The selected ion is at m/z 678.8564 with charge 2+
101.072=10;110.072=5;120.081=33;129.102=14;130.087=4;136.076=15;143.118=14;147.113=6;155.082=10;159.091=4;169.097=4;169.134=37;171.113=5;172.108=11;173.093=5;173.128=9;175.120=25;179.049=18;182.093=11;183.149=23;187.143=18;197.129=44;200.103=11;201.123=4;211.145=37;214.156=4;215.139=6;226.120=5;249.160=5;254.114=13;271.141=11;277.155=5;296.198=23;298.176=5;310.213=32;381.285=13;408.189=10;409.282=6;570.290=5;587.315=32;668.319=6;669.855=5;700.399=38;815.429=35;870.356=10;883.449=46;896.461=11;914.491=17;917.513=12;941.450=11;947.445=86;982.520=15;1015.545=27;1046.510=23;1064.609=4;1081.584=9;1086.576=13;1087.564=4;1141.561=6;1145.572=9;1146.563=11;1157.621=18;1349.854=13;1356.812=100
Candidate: QAAATVDLPSLDR (99%)
Modified residues: none | Error: -4.6 ppm | Backbone bonds with an ion: 8 of 12 | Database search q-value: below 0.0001
Ions assigned: 700.40 is y6, 815.43 is y7, 587.32 is y5, 1015.55 is y9, 175.12 is y1, 1157.62 is y11, 914.49 is y8, 1086.58 is y10, 254.11 is b3-NH3, 200.10 is b2, 172.11 is a2, 271.14 is b3, 182.09 is b2-H2O, 101.07 is a1, 298.18 is int. LPS, 570.29 is y5-NH3, 669.86 is prec-H2O^2+

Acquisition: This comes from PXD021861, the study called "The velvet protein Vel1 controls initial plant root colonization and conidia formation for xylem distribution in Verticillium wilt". Sample organism: Verticillium dahliae JR2. The study characterises the four velvet proteins of the plant-pathogenic fungus Verticillium dahliae (Vel1, Vel2, Vel3, Vos1) in development, secondary metabolism and tomato infection. For the proteomics part, GFP-tagged velvet proteins were affinity-purified from vegetative mycelium with GFP-Trap beads and compared with free GFP and wild-type controls to find interaction partners. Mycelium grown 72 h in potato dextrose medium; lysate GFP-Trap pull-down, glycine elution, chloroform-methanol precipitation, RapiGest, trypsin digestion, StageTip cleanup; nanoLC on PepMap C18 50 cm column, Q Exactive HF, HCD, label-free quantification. Experimental condition: strain: JR2; material: mycelium; medium: potato dextrose medium; time: 72 h growth; extract: GFP-Trap affinity pull-down. The protease here was trypsin. Measured on Q Exactive HF. These are deconvoluted peaks, so an ion of higher charge, the precursor included, can appear at its 1+ m/z.